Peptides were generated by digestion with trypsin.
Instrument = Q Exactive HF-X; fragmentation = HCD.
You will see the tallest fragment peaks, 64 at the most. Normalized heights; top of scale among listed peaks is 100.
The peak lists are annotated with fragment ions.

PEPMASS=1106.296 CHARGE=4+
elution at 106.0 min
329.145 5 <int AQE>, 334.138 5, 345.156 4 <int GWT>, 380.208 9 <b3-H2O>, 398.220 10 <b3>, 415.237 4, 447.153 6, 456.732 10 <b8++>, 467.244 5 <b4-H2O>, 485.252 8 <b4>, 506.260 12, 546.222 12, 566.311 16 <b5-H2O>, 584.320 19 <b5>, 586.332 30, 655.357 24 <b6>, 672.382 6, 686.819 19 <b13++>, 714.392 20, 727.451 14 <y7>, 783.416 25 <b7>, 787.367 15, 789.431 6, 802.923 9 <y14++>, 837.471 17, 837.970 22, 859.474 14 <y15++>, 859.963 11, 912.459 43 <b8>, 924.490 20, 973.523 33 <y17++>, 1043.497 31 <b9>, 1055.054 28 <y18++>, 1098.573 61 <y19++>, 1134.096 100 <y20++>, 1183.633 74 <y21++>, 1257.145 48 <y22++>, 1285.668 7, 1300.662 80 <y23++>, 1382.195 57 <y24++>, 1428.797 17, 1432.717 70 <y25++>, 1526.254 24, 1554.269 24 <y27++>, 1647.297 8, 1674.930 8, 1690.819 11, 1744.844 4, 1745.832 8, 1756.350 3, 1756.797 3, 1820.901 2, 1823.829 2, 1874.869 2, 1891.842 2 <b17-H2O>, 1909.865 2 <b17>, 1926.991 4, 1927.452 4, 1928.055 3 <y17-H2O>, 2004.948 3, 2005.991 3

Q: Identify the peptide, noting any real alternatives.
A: HLFSVAQEMSGQGWTYSFVASYVEIYNETVRDLLATGPR [near certain, 99%]

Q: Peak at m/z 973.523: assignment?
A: m/z 973.523 = y17++; the last 17 residues (VEIYNETVRDLLATGPR), charge 2+.